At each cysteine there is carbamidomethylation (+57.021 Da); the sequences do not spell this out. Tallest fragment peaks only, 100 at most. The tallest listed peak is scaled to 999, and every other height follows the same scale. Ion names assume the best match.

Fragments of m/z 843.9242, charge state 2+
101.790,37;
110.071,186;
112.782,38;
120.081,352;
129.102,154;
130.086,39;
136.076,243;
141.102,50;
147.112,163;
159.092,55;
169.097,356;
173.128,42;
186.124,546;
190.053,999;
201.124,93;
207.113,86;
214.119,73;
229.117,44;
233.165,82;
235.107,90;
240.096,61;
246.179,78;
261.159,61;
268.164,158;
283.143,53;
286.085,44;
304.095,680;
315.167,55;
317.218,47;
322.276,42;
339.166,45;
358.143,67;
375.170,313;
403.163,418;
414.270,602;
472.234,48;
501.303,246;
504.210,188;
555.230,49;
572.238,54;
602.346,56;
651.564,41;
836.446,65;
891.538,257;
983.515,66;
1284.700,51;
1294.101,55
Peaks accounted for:
190.053  b1
304.095  b2
414.270  y4
186.124  internal NV-CO
403.163  b3
169.097  internal PA
120.081  imm F
375.170  a3
501.303  y5
504.210  b4
147.112  y1
268.164  internal PAV
129.102  y1-H2O
201.124  internal VT
235.107  internal FS
207.113  internal FS-CO
233.165  internal LF-CO
246.179  y2
214.119  internal NV
983.515  y9
836.446  y8
240.096  b2-CH4SO
261.159  internal LF
602.346  y6
315.167  internal NVT
141.102  internal PA-CO
317.218  y3
339.166  b3-CH4SO
286.085  b2-H2O
173.128  internal VT-CO
130.086  y1-NH3
Best match: [+42.0106]-M[+15.9949]NVTSLFSFTSPAVK
Est. probability: 99%
Next best: nothing close
Mods: acetylation on the N-terminus and oxidation on M1
Chemical formula: C76H119N17O24S
Calculated mass: 1685.8335 Da
Explained intensity: 83%
Protein: Mothers against decapentaplegic homolog 1 (SMAD1, Q15797)
Protein positions: 1-15
Taxon: Homo sapiens
Stretches of unproven order: S5-L6, S8-F9

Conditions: The sample analysed here came from Homo sapiens. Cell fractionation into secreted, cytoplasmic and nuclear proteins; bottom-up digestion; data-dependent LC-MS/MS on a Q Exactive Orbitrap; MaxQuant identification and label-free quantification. Conditions of this sample: strain: primary human umbilical vein endothelial cells (HUVEC); material: cells; extract: nuclear protein fraction; treatment: untreated control; method: Q Exactive, data-dependent label-free. The protease here was trypsin. Fragmentation method: HCD.